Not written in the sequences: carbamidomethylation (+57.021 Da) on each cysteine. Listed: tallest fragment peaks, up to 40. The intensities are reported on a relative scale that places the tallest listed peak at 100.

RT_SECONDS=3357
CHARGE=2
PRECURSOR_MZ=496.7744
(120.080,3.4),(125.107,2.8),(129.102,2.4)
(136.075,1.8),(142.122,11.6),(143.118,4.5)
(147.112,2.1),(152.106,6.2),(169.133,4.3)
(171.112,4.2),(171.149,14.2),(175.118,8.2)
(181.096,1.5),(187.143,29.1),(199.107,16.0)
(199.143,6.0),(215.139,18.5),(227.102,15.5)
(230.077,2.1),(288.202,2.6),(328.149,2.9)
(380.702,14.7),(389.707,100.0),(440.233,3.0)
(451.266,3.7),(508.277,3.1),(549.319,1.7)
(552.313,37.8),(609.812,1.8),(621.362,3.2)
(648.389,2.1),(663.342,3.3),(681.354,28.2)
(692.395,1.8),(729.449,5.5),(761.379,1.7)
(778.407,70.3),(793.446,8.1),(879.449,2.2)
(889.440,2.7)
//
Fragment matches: y1+ +R at 175.118 | y2+ +L at 288.202 | y3+ +Y at 451.266 | y4+ +T at 552.313 | y5+ +E at 681.354 | y6+ +P at 778.407 | y6++ at 389.707 | y7+ +T at 879.449 | y7++ at 440.233 | b2+ +LT at 215.139 | y5-H2O+ at 663.342 | y6-NH3+ at 761.379 | y6-H2O++ at 380.702 | a2+ at 187.143 | TP-CO internal at 171.112 | TP-H2O internal at 181.096 | TP internal at 199.107 | PE internal at 227.102 | TPE internal at 328.149 | imm Y at 136.075
Match: LTPETYLR
Match confidence: 99%
Mods: none
Precursor error: +0.4 ppm
Matched intensity: 80%
Bond coverage: 7 of 7
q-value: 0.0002
Protein match: Exocyst component Exo84 C-terminal domain-containing protein (AXG93_2997s1250, A0A176VRM7)
Location: 595-602
Taxon: Marchantia polymorpha
Order not fixed by the main ion series: none

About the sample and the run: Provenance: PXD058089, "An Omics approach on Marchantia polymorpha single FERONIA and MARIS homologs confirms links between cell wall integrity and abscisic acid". Material from Marchantia polymorpha was analysed. Experimental condition: run type: fraction series; material: thallus with rhizoids; pooled conditions: Tak-1, Tak-2, Mpfer-1, Mpmri-1; extract: strong cation exchange fractionation; fraction: SCX fraction 7. The digestion used trypsin. The fragmentation method was HCD, and the measurements were made on Q Exactive Plus.